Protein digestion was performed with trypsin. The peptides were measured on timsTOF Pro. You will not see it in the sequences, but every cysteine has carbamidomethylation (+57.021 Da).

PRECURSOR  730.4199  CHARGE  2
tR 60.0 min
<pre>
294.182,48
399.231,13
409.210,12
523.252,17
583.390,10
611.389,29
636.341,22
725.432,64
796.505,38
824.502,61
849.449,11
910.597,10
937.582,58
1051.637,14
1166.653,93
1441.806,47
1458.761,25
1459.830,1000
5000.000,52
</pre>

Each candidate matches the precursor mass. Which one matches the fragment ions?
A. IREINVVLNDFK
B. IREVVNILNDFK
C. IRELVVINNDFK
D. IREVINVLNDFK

(D)
b and y ions matched: 10 for A, 9 for B, 9 for C and 12 for D.

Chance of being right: 0.99
Peak identities: 294.182 [y2]; 409.210 [y3]; 523.252 [y4]; 636.341 [y5]; 849.449 [y7]; 399.231 [b3]; 611.389 [b5]; 725.432 [b6]; 824.502 [b7]; 937.582 [b8]; 1051.637 [b9]; 1166.653 [b10]; 796.505 [a7]; 1459.830 [parent]